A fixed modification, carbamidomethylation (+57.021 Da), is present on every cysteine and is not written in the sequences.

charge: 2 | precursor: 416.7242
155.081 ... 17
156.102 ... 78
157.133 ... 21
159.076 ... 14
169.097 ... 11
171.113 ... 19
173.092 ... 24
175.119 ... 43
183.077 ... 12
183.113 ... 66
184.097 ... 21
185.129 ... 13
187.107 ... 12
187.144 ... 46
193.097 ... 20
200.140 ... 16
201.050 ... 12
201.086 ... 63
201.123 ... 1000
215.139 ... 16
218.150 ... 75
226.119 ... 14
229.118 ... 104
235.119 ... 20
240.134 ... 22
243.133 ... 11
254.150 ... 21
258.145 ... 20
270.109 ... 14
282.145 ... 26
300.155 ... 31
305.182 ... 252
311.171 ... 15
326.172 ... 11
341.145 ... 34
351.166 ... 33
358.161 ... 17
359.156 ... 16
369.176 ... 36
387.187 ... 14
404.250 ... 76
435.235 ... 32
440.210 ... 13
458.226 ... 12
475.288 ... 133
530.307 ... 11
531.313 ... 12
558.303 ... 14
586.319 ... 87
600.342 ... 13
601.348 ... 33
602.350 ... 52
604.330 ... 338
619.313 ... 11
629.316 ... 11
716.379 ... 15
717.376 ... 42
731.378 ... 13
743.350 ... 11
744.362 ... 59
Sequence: DIEAVSAK
Assignment confidence: 99%
Elemental formula: C35H61N9O14
Calculated monoisotopic mass: 831.4338 Da
Precursor error: +0.1 ppm
Share of listed intensity explained: 73%
Bonds covered: 5 of 7
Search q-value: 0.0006
Protein match: Phenylalanine--tRNA ligase beta subunit (pheT, Q5LMS3)
Location: 776-783
Species: Ruegeria pomeroyi
Neutral mass: 831.434 Da
Residues the ladder does not order: D1-I2, A7-K8
Fragment ions:
155.081 ... 17 <none>
156.102 ... 78 <none>
157.133 ... 21 <none>
159.076 ... 14 <internal-SA>
169.097 ... 11 <internal-VS-H2O>
171.113 ... 19 <internal-AV>
173.092 ... 24 <internal-EA-CO>
175.119 ... 43 <none>
183.077 ... 12 <internal-EA-H2O>
183.113 ... 66 <none>
184.097 ... 21 <none>
185.129 ... 13 <none>
187.107 ... 12 <internal-VS>
187.144 ... 46 <none>
193.097 ... 20 <none>
200.140 ... 16 <y2-H2O>
201.050 ... 12 <none>
201.086 ... 63 <internal-EA>
201.123 ... 1000 <a2>
215.139 ... 16 <internal-IE-CO>
218.150 ... 75 <y2>
226.119 ... 14 <none>
229.118 ... 104 <b2>
235.119 ... 20 <none>
240.134 ... 22 <internal-AVS-H2O>
243.133 ... 11 <internal-IE>
254.150 ... 21 <none>
258.145 ... 20 <internal-AVS>
270.109 ... 14 <none>
282.145 ... 26 <internal-EAV-H2O>
300.155 ... 31 <internal-EAV>
305.182 ... 252 <y3>
311.171 ... 15 <none>
326.172 ... 11 <none>
341.145 ... 34 <none>
351.166 ... 33 <none>
358.161 ... 17 <b3>
359.156 ... 16 <none>
369.176 ... 36 <none>
387.187 ... 14 <internal-EAVS>
404.250 ... 76 <y4>
435.235 ... 32 <none>
440.210 ... 13 <none>
458.226 ... 12 <none>
475.288 ... 133 <y5>
530.307 ... 11 <none>
531.313 ... 12 <none>
558.303 ... 14 <none>
586.319 ... 87 <y6-H2O>
600.342 ... 13 <none>
601.348 ... 33 <none>
602.350 ... 52 <none>
604.330 ... 338 <y6>
619.313 ... 11 <none>
629.316 ... 11 <none>
716.379 ... 15 <none>
717.376 ... 42 <none>
731.378 ... 13 <none>
743.350 ... 11 <none>
744.362 ... 59 <none>

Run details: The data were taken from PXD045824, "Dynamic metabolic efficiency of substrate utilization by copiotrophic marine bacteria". Organisms in this study: Alteromonas macleodii and Ruegeria pomeroyi DSS-3. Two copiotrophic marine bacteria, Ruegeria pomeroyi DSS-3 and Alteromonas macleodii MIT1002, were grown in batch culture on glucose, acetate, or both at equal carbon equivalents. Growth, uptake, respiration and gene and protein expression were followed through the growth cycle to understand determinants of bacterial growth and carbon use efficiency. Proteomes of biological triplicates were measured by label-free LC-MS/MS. Sample conditions: strain: DSS-3; material: cells; medium: acetate. Enzyme used for proteolysis: trypsin. The instrument was Orbitrap Fusion.